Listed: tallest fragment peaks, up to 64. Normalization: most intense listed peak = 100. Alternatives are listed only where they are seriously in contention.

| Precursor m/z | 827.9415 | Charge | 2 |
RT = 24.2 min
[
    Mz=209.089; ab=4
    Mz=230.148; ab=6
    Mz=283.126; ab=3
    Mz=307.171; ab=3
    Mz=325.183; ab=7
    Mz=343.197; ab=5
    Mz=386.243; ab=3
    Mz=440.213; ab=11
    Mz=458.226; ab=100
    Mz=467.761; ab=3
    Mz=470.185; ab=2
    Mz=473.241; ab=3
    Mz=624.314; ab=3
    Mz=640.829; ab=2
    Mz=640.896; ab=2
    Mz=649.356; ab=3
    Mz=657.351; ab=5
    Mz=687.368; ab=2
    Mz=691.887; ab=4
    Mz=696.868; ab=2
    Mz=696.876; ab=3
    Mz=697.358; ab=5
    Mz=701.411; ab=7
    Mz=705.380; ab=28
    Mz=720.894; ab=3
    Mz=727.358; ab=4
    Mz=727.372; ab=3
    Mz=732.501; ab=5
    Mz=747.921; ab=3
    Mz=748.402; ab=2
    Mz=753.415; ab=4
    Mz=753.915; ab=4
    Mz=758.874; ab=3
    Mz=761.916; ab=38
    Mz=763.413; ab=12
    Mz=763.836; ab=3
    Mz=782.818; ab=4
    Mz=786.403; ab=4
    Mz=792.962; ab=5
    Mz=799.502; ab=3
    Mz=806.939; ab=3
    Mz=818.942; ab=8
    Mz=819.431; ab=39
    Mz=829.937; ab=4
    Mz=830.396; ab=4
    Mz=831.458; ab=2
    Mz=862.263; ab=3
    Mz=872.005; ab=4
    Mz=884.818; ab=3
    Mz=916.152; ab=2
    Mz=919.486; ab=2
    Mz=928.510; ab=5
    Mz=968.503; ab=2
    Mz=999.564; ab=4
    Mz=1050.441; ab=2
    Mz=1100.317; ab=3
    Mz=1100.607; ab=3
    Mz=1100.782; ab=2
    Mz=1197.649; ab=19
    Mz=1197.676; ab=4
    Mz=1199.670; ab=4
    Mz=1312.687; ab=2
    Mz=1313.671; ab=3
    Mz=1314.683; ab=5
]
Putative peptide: (ac)-ATKDPTAVERANLLN, 99%
Mass error: -0.1 ppm; Explained intensity: 64%; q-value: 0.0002; Protein match: RUN and FYVE domain-containing protein 2 (Rufy2, Q8R4C2); Position in protein: 2-16; Organism: Mus musculus
Annotation: 325.183 b_3-H2O | 343.197 b_3 | 440.213 b_4-H2O | 458.226 b_4 | 696.868 b_13-NH3++ | 705.380 b_13++ | 720.894 y_13++ | 727.358 b_7 | 753.415 b_14-NH3++ | 753.915 b_14-NH3++ M+1 | 761.916 b_14++ | 818.942 p-H2O++ | 819.431 p-NH3++ | 928.510 y_8 | 999.564 y_9 | 1100.607 y_10 | 1197.649 y_11 | 1312.687 y_12

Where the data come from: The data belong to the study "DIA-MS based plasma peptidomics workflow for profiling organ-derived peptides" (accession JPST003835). Derived from Mus musculus. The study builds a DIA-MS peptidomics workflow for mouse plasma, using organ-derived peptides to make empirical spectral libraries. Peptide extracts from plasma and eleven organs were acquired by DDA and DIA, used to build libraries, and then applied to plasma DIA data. Conditions of this sample: material: kidney; extract: endogenous peptide extract. The peptides under study were measured in the absence of a protease digestion step. Instrument used: timsTOF HT.